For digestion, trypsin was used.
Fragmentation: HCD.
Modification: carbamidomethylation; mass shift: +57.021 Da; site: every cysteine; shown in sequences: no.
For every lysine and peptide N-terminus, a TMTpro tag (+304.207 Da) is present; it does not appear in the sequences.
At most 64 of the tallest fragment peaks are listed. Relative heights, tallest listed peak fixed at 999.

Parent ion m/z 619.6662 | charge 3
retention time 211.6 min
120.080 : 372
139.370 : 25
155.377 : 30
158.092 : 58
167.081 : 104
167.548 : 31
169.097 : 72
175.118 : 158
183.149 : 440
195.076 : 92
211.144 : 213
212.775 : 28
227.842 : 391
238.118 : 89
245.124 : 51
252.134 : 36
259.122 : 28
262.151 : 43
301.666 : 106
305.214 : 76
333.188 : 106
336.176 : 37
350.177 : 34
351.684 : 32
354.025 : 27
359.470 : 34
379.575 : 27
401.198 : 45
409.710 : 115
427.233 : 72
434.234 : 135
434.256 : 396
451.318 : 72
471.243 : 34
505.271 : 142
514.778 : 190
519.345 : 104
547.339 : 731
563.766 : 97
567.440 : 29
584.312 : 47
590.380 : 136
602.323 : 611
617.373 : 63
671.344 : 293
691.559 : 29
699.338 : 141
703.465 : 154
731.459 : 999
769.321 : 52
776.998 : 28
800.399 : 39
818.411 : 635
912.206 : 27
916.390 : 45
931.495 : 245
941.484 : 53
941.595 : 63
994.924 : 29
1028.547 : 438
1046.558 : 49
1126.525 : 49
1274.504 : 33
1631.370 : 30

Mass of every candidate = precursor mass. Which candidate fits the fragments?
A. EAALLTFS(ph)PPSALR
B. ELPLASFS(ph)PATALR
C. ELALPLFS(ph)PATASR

ELALPLFS(ph)PATASR, choice C.

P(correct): 0.99
Peak assignments: b4 at 731.46, b2 at 547.34, y8-H3PO4 at 818.41, y6 at 602.32, internal LP-CO at 183.15, y10-H3PO4 at 1028.55, b1 at 434.26, immonium F at 120.08, y7-H3PO4 at 671.34, y9-H3PO4 at 931.50, internal LP at 211.14, y10-H3PO4++ at 514.78, y1 at 175.12, a4 at 703.47, y5 at 505.27, a3 at 590.38, y4 at 434.23, y8-H3PO4++ at 409.71, y6++ at 301.67, y3 at 333.19, a2 at 519.35, y10++ at 563.77, tag ion at 305.21, internal PA at 169.10, b6 at 941.60, y1-NH3 at 158.09, y7 at 769.32, y2-NH3 at 245.12, y10 at 1126.53, y6-H2O at 584.31, y8 at 916.39, y2 at 262.15, y7-H3PO4++ at 336.18